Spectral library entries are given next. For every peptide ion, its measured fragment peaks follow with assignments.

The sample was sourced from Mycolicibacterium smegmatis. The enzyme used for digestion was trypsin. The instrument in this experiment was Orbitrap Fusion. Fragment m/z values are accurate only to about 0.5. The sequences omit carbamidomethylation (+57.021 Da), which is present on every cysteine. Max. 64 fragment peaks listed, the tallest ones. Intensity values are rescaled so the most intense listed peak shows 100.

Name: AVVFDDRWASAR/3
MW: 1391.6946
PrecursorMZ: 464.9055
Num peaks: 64
120.20 11 F immonium
128.13 6
130.06 6
136.13 7
143.13 75 a2
157.14 7 y1-H2O
158.16 8 y1-NH3
171.10 24 b2
173.09 5
175.15 42 y1
181.12 13
183.21 7
185.15 17
187.21 7
199.19 22
207.18 8
209.17 21
219.20 14
227.15 9
245.18 11
246.13 5
262.11 17
294.05 11
298.62 17
310.23 7
322.27 5
342.21 6
344.17 5
347.25 10
365.32 7
373.79 41 y6(2+)
375.16 26
400.55 9
404.24 10 y4
407.20 9
431.41 74 y7(2+)
432.24 12
476.31 100
477.46 19
488.99 18 y8(2+)
490.30 6
498.26 8
499.39 6
538.78 5
547.96 16
553.83 13
562.48 51 y9(2+)
589.42 45
590.34 26
605.44 14
612.04 59 y10(2+)
612.80 10
661.73 12 y11(2+)
692.63 6
693.57 8
702.47 26
703.46 9
715.54 14
716.49 13
735.46 5
778.79 7
844.39 5 y7-NH3
959.46 11 y8-NH3
960.33 4 y8-NH3+i
Confidence: 99%

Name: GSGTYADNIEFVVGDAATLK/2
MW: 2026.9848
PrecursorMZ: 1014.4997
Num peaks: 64
129.13 36 y1-H2O
130.14 19
136.18 69 Y immonium
147.03 21 y1
159.04 31
173.14 30
175.08 40
185.20 34
187.10 32
201.11 27
226.02 23
228.13 26
237.13 19
240.11 19
243.16 24 y2-NH3
244.02 19
257.08 24
260.27 25 y2
285.16 42 b4-H2O
300.23 21
303.16 43 b4
304.09 19
312.16 22
347.12 22
361.23 44 y3
393.21 22
398.14 21
420.23 21
432.39 39 y4
447.13 21
448.20 34 b5-H2O
465.22 22
474.15 24
491.26 23
503.34 51 y5
504.23 26
519.15 29 b6-H2O
520.33 21
557.32 21
587.33 20
652.23 38 b7
675.38 100 y7
676.34 41 y7+i
749.51 30
774.49 84 y8
775.53 41 y8+i
816.38 19
828.20 19
834.66 21
861.84 29
873.57 41 y9
874.59 38
878.36 27
879.49 21
981.71 21
1020.59 47 y10
1021.60 21 y10+i
1089.59 25
1131.57 22
1149.66 74 y11
1150.64 71
1160.59 37
1262.69 25 y12
1273.57 19
Confidence: 99%

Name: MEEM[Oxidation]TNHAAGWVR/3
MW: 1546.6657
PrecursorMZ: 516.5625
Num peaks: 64
129.09 21
130.03 16
147.24 12
159.14 23 W immonium
167.08 11
175.12 79 y1
185.10 17
186.13 14
187.12 81
188.10 56
193.25 9
195.28 11
196.13 14
213.03 22
215.15 18
221.06 22
225.07 11
231.10 9
233.13 64 a2
241.17 9
257.17 14 y2-NH3
259.11 15
261.08 26 b2
277.04 11
288.16 42
310.19 10
342.19 11
359.11 12
387.91 19
389.45 13
398.82 42 y7(2+)
403.77 18
429.67 16
447.20 12
449.19 12
494.86 13
497.45 16
499.26 19 y4-H2O
507.89 14
539.15 17
547.63 15
580.17 34 y10(2+)
588.40 91 y5
589.40 31 y5+i
603.44 34
604.43 14
612.54 32
635.43 30
644.46 17 y11(2+)
659.47 100 y6
660.43 30 y6+i
668.05 40
677.11 28
700.13 21
703.81 14
708.84 12 y12(2+)
796.53 32 y7
797.42 12 y7+i
800.39 13
818.48 70
819.39 10
876.47 11
910.52 15 y8
1011.54 15 y9
Confidence: 98%

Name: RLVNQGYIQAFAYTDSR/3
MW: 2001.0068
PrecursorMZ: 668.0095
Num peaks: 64
120.22 20 F immonium
129.17 30 a1
130.18 15
136.11 100 Y immonium
169.11 28
173.18 20
175.10 59 y1
185.15 47 b3(2+)
186.15 14
191.14 15
193.13 15
199.17 22
201.13 28
213.14 25
226.21 16
233.16 20
237.15 19
242.17 26 b4(2+) or a2
243.13 19
246.12 14
262.14 63 y2
265.16 22
298.17 15
306.34 20 b5(2+)
311.16 19
334.46 23
341.11 14
342.03 15
360.14 14 y3-NH3
397.18 15
401.25 15
415.28 19
428.41 15
472.86 19 b8(2+)
478.36 19 y4
484.28 31
585.48 33
611.32 21 b5
637.53 25
641.41 48 y5
664.31 22
679.41 20
684.51 25
712.36 38 y6
713.38 18 y6+i
757.63 15
774.53 41
775.35 16
794.33 15
803.44 19
831.47 69 b7
832.59 36 b7+i
843.54 22
859.42 43 y7
860.43 27 y7+i
887.96 26
895.83 43
916.60 17
930.48 48 y8
931.50 23 y8+i
944.57 46 b8
945.55 35 b8+i
1058.60 30 y9
1110.53 16
Confidence: 99%